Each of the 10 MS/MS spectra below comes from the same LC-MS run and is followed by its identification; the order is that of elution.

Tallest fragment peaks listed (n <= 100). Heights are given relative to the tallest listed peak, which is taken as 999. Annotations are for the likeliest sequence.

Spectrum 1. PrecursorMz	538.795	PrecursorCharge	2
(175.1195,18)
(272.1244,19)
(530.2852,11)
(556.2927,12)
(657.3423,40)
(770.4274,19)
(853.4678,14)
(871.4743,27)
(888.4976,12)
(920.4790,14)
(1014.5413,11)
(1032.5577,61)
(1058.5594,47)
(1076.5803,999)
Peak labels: y1 +R 175.1195, y7 888.4976, y4-NH3 556.2927, y5-NH3 657.3423, y6-NH3 770.4274, y7-NH3 871.4743, b3-H2O 272.1244, parent-NH3(2+) 530.2852, parent 1076.5803
Peptide call: STTLTNRQR
Reliability: 0.90
Monoisotopic mass: 1075.5734 Da

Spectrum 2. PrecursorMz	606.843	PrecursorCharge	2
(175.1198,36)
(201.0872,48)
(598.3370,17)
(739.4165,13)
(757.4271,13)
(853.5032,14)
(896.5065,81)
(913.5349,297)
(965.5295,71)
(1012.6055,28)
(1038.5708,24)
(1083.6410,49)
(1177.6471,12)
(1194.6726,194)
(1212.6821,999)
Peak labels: y1 +R 175.1198, y9 913.5349, y10 +V 1012.6055, y11 +A 1083.6410, b2 +EA 201.0872, b11 1038.5708, y9-NH3 896.5065, parent-NH3(2+) 598.3370, parent 1212.6821
Peptide call: EAVPGAKGATRR
Reliability: 0.90
Monoisotopic mass: 1211.6735 Da

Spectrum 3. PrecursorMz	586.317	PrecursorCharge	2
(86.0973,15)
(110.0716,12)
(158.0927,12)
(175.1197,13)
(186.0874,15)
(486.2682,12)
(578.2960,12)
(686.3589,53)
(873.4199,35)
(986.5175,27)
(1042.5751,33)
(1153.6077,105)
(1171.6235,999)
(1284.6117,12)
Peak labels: y1 +R 175.1197, y7 686.3589, y10 +SLR 1042.5751, b4 486.2682, y1-NH3 158.0927, parent 1171.6235, imm L/I 86.0973
Peptide call: ESLRPAAGQSR
Reliability: 0.90
Monoisotopic mass: 1170.6105 Da

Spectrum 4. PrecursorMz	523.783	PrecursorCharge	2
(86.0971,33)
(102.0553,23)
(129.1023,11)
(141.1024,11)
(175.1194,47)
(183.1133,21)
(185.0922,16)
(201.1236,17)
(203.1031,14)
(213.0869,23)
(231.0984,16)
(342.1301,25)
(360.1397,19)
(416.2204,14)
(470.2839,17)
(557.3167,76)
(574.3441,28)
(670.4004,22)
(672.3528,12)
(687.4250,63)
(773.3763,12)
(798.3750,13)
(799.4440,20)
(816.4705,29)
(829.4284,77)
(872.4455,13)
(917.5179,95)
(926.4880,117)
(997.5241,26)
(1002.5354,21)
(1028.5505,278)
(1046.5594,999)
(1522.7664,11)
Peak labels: y1 +R 175.1194, y5 574.3441, y6 +I 687.4250, y7 +E 816.4705, y8 +T 917.5179, b2 +ET 231.0984, b3 +E 360.1397, b7 773.3763, b8 +V 872.4455, y4-NH3 470.2839, y5-NH3 557.3167, y6-NH3 670.4004, y7-NH3 799.4440, b2-H2O 213.0869, b3-H2O 342.1301, a1 102.0553, a2 203.1031, parent 1046.5594, imm L/I 86.0971
Peptide call: ETEISGRVR
Reliability: 0.99
Monoisotopic mass: 1045.5516 Da

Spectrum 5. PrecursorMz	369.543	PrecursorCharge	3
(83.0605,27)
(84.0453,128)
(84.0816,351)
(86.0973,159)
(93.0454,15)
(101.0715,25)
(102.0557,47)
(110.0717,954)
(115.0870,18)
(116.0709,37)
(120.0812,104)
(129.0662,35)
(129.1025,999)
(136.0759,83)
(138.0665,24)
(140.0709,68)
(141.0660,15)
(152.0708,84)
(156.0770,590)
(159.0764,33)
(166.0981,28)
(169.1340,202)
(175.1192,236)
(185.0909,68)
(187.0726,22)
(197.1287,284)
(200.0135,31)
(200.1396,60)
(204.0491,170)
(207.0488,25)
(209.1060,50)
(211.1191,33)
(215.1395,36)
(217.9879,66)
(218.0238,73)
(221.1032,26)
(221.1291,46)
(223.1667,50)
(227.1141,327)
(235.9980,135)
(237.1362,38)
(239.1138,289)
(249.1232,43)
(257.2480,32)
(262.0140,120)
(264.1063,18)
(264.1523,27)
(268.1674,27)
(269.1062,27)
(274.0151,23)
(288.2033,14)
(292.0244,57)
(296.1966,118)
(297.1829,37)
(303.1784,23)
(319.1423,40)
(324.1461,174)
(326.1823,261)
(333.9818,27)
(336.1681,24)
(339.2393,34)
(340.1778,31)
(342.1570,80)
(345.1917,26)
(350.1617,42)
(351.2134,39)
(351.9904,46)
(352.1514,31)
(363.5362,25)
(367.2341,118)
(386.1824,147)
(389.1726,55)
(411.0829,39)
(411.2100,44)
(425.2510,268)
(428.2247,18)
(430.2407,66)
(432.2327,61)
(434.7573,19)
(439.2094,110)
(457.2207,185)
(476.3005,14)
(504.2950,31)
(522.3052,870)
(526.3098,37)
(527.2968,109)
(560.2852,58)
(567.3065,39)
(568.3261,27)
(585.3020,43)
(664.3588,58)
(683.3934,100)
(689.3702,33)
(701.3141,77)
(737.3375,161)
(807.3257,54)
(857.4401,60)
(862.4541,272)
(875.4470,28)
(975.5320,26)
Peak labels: y1 +H 156.0770, y2 +A 227.1141, y3 +V 326.1823, y4 +V 425.2510, y5 +P 522.3052, y8(2+) +FAK 434.7573, b2 +HT 239.1138, b3 +F 386.1824, b4 +A 457.2207, y1-H2O 138.0665, b2-H2O 221.1032, b4-H2O 439.2094, b5-H2O 567.3065, b6-H2O 664.3588, a2 211.1191, parent-H2O(3+) 363.5362, int PVV 296.1966, int PVVA 367.2341, imm K-NH3 84.0816, imm H 110.0717, imm F 120.0812
Peptide call: HTFAKPVVAH
Reliability: 0.99
Monoisotopic mass: 1105.6033 Da

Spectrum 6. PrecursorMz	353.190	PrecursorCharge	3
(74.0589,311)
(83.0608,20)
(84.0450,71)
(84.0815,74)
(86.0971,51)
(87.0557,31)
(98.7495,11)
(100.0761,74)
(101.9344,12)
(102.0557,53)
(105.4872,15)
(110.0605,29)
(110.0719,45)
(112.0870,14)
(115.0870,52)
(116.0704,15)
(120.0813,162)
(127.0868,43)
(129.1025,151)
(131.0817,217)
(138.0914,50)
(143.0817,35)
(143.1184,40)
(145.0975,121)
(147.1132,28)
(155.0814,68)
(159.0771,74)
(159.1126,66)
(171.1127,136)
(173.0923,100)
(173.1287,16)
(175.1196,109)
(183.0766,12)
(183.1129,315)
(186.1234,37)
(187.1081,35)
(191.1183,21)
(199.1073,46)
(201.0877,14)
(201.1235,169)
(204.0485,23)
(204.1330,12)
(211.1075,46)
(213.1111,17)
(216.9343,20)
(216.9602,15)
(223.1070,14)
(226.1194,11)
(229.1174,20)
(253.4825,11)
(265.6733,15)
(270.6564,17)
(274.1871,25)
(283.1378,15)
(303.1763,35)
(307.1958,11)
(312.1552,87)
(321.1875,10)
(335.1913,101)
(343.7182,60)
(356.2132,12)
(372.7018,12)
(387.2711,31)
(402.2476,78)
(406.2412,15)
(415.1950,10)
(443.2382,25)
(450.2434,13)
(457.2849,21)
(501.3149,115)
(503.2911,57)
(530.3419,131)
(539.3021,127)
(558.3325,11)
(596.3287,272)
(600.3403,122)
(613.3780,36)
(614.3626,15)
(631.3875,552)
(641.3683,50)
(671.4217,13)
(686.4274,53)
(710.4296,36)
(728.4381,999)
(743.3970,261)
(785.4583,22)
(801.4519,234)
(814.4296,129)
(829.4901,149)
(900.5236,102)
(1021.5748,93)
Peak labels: y1 +R 175.1196, y2 +Q 303.1763, y3 +V 402.2476, y4 +H 539.3021, y5 +G 596.3287, y6 +F 743.3970, y7 +A 814.4296, y8(2+) +A 443.2382, b2 +AT 173.0923, b2-H2O 155.0814, b3-H2O 226.1194, a2 145.0975, imm T 74.0589, imm Q-NH3 84.0450, imm H 110.0719, imm R-NH3 112.0870, imm F 120.0813
Peptide call: ATAAFGHVQR
Reliability: 0.99
Monoisotopic mass: 1056.5465 Da

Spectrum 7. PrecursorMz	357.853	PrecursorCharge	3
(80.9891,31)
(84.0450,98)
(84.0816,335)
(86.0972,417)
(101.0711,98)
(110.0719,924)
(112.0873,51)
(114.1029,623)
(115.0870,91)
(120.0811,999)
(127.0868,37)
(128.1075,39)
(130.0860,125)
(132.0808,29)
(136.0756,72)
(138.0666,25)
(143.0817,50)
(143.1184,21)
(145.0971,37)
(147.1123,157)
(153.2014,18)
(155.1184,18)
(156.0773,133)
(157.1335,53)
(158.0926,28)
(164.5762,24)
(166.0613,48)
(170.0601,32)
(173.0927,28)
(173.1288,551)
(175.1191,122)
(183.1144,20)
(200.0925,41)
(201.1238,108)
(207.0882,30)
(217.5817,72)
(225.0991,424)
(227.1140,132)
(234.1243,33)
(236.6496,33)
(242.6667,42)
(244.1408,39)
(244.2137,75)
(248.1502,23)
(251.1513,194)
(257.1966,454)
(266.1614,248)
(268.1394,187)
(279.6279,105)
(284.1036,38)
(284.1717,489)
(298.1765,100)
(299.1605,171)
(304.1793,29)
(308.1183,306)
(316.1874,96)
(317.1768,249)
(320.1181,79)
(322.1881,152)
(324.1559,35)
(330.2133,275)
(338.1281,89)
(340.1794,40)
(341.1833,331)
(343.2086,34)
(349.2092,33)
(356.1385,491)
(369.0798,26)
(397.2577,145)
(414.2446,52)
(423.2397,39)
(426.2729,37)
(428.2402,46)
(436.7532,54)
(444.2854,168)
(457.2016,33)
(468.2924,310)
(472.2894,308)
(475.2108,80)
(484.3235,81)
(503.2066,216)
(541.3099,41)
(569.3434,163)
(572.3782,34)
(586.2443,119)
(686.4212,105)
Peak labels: y1 +K 147.1123, y2 +H 284.1717, y3 +I 397.2577, y4 +A 468.2924, y5 +T 569.3434, b2 +HS 225.0991, b3 +M 356.1385, b4 +F 503.2066, y1-NH3 130.0860, y2-H2O 266.1614, b2-H2O 207.0882, b3-H2O 338.1281, b5-H2O 586.2443, a4 475.2108, int TA-CO 145.0971, int TA 173.0927, int IH 251.1513, int AIH 322.1881, imm K-NH3 84.0816, imm L/I 86.0972, imm H 110.0719, imm F 120.0811
Peptide call: HSMFTAIHK
Reliability: 0.99
Monoisotopic mass: 1070.5331 Da

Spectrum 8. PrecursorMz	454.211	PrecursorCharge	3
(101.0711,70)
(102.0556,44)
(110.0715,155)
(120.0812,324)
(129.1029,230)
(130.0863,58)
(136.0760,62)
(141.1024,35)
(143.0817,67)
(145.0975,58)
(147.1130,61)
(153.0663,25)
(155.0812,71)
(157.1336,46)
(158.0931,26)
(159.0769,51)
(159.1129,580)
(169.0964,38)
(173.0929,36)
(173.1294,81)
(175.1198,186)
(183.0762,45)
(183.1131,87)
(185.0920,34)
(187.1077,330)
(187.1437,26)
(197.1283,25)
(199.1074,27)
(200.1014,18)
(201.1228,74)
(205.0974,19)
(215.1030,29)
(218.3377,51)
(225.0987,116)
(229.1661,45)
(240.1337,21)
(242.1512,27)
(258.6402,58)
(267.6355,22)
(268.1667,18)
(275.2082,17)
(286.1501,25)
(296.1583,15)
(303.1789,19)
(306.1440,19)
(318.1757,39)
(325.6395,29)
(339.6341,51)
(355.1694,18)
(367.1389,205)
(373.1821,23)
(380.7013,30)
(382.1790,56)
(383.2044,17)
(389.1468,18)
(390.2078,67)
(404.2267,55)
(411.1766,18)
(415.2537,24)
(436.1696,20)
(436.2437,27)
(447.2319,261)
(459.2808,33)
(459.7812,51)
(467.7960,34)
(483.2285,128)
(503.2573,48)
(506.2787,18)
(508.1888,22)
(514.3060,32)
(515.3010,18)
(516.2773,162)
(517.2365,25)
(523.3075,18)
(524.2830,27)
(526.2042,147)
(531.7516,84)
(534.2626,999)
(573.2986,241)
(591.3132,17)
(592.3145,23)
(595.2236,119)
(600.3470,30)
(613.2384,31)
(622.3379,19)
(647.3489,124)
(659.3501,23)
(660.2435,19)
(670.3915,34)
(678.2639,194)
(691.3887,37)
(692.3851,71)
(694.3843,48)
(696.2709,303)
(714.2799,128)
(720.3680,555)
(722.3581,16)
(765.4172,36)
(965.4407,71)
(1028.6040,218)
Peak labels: y1 +R 175.1198, y2 +Q 303.1789, y3 +S 390.2078, y4 +G 447.2319, y5 +S 534.2626, y5(2+) 267.6355, y6 +I 647.3489, b2 +HS 225.0987, b3 +W 411.1766, b4 +D 526.2042, b5 +S 613.2384, b6 +T 714.2799, y1-NH3 158.0931, y2-NH3 286.1501, y3-NH3 373.1821, y5-NH3 517.2365, b4-H2O 508.1888, b5-H2O 595.2236, b6-H2O 696.2709, int SWD 389.1468, imm Q 101.0711, imm H 110.0715
Peptide call: HSWDSTISGSQR
Reliability: 0.90
Monoisotopic mass: 1359.6167 Da

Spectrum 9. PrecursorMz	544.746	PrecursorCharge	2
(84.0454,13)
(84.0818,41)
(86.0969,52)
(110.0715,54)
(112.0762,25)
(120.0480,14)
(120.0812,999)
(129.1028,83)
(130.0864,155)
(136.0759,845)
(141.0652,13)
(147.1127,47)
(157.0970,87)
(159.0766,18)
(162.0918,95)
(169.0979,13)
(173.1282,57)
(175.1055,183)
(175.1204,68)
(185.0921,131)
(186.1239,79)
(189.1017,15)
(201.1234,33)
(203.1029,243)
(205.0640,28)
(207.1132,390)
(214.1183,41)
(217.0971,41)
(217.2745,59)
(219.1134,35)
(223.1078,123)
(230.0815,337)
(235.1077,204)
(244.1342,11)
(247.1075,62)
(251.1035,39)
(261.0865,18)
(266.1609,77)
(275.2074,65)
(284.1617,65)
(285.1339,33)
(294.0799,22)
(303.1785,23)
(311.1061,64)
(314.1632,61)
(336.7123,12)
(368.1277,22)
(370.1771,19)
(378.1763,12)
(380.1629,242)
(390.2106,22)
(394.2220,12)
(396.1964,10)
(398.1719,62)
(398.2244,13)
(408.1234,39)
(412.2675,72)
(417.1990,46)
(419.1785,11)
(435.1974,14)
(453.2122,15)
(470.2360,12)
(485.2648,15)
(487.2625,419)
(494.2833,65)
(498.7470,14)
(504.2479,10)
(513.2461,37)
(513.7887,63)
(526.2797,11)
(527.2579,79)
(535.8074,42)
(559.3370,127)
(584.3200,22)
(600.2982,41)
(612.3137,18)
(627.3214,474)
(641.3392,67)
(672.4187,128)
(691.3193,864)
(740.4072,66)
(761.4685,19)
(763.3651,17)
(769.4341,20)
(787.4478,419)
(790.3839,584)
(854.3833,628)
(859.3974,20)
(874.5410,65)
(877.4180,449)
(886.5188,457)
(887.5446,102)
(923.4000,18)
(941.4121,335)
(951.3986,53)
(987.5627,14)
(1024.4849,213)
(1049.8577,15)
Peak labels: y1 +R 175.1204, y2 +Q 303.1785, y3 +S 390.2106, y4 +P 487.2625, y4(2+) 244.1342, y6 +M[+15.9949]G 691.3193, y7 +Y 854.3833, y8 +S 941.4121, b2 +FS 235.1077, b3 +Y 398.1719, y4-NH3 470.2360, y5-H2O 526.2797, y5-NH3 527.2579, y6-CH4SO 627.3214, y7-CH4SO 790.3839, y7-NH3(2+) 419.1785, y8-CH4SO 877.4180, y8-H2O 923.4000, b2-H2O 217.0971, b3-H2O 380.1629, a2 207.1132, a3 370.1771, int PS-CO 157.0970, int PS 185.0921, int M[+15.9949]G 205.0640, int SY-CO 223.1078, int SY 251.1035, int YM[+15.9949] 311.1061, int YM[+15.9949]G 368.1277, imm Q-NH3 84.0454, imm F 120.0812, imm Y 136.0759
Peptide call: FSYM[+15.9949]GPSQR
Reliability: 0.99
Monoisotopic mass: 1087.4757 Da
Probably mixed in: TTVDIFHKK, 2+, precursor 544.81. Ions: y1 147.1127, b2 203.1029, y2 275.2074, y3 412.2675, b4 417.1990, y4 559.3370, y5 672.4187, y6 787.4478, y7 886.5188, y8 987.5627

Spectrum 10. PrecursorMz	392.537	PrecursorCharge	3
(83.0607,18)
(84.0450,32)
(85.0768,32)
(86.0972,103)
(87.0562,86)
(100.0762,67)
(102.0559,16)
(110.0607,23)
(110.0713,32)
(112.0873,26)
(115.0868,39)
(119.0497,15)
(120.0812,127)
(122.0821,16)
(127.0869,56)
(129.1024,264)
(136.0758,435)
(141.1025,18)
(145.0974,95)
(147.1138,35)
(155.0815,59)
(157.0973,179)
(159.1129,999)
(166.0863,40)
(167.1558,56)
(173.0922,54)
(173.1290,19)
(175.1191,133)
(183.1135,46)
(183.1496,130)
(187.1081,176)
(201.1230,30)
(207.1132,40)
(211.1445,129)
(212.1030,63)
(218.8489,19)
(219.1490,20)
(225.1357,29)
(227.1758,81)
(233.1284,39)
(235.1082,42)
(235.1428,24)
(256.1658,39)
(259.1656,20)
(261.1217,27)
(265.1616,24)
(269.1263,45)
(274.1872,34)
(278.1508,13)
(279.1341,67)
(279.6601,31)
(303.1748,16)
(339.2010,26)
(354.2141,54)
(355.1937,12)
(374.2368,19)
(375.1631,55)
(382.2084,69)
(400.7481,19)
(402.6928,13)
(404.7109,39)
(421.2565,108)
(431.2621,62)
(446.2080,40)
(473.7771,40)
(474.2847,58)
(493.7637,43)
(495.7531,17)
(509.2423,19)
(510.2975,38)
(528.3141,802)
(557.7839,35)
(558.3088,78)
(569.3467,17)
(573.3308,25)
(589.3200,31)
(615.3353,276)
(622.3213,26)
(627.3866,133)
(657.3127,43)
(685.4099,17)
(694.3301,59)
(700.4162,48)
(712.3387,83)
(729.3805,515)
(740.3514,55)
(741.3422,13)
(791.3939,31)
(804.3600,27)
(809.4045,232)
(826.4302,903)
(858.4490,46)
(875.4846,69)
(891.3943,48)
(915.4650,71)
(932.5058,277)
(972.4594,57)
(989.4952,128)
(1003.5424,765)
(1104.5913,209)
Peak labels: y1 +R 175.1191, y2 +V 274.1872, y3 +F 421.2565, y4 +H 558.3088, y4(2+) 279.6601, y5 +G 615.3353, y6 +N 729.3805, y7 +P 826.4302, y8 +Y 989.4952, b2 +SV 187.1081, y7-NH3 809.4045, y8-NH3 972.4594, a2 159.1129, int PN 212.1030, int YP-CO 233.1284, int YP 261.1217, int PNG 269.1263, int YPN 375.1631, imm N 87.0562, imm H 110.0713, imm R-NH3 112.0873, imm F 120.0812, imm Y 136.0758
Peptide call: SVYPNGHFVR
Reliability: 0.99
Monoisotopic mass: 1174.5883 Da

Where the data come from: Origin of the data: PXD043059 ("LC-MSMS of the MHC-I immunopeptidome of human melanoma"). The sample was sourced from Homo sapiens. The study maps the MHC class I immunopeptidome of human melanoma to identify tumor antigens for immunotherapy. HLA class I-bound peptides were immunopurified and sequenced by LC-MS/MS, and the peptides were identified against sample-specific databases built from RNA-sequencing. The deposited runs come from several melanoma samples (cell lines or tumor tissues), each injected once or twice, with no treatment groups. The sample: extract: MHC class I immunoprecipitated peptides. The analysis was done without digesting the sample with a protease. The instrument in this experiment was orbitrap.